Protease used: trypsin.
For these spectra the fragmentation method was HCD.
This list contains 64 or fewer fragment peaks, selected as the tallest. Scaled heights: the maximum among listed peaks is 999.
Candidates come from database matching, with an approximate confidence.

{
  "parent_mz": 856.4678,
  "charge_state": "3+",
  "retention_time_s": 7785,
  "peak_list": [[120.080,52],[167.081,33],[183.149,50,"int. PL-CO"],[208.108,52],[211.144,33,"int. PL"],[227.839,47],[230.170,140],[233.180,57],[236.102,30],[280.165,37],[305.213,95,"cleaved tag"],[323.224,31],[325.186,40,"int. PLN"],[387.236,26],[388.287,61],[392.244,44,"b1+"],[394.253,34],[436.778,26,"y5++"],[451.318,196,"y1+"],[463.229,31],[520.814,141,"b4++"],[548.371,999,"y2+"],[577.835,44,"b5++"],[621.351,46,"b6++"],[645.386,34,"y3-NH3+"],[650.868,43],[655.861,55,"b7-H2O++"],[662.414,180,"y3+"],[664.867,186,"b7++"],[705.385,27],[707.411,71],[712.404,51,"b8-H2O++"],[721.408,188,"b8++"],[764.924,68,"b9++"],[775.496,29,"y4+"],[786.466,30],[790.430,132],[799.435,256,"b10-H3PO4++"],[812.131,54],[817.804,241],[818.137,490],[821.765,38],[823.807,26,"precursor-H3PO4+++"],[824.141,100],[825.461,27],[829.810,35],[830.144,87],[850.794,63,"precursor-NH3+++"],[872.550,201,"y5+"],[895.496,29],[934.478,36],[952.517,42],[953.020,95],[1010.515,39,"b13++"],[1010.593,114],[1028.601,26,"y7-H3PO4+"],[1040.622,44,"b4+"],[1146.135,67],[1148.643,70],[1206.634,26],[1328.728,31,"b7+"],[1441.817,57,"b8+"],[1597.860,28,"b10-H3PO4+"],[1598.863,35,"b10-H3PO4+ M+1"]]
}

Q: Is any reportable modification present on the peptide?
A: Yes, record a TMTpro tag on the N-terminus, a TMTpro tag on K2, phosphorylation on S10 and a TMTpro tag on K15.

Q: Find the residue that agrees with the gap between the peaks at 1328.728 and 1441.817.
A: The spacing comes out at 113.089. That corresponds to leucine or isoleucine (L/I), residue mass 113.084.

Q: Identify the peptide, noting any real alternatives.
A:
#1 [TMTpro]-SK[TMTpro]TDNSSLSS[Phospho]PLNPK[TMTpro] | confident, 98%

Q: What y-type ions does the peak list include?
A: y1, y2, y3, y4 and y5.

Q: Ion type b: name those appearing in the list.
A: b1, b4, b5, b6, b7, b8, b9 and b13.

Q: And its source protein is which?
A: Tyrosine-protein kinase BAZ1B (BAZ1B, Q9UIG0), residues 321 to 335.

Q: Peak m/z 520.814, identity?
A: The annotation at m/z 520.814 is b4++, which stands for the first 4 residues (SKTD), charge 2+.